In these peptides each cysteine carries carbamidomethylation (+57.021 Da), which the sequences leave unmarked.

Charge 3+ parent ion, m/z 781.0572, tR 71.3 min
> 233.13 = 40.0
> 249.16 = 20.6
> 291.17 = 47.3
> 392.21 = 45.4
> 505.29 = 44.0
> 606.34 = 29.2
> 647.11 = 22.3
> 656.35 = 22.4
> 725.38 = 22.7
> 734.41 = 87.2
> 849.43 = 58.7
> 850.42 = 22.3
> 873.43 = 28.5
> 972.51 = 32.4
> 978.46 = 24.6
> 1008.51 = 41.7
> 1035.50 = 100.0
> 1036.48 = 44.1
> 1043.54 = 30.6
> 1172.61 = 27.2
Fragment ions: 291.17 = y3 +GSK, 392.21 = y4 +T, 505.29 = y5 +L, 606.34 = y6 +T, 734.41 = y8 +GA, 849.43 = y9 +D, 978.46 = y10 +E, 1035.50 = y11 +G, 656.35 = b5, 249.16 = a2
ID: IYEIHSLSTYVGEDGATLTGSK
P(correct): 90%
Explained intensity: 61%
Protein match: Cell wall surface anchor family protein (SP_0463, A0A0H2UNM7)
Location: 141-162
Precursor neutral mass: 2340.150 Da
Residues whose order the peaks leave open: I1-H5, S6-V11, G15-A16, G20-K22

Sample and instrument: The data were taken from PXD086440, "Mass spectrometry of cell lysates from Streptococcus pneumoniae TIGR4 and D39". The study covers Streptococcus pneumoniae TIGR4 and Streptococcus pneumoniae D39. Experimental condition: strain: TIGR4; genotype: wild type; material: cell lysate; extract: size-exclusion fractions 4-5, >10 kDa, SDS-PAGE band. Digestion of the proteins employed trypsin. MS/MS acquired on Q Exactive HF.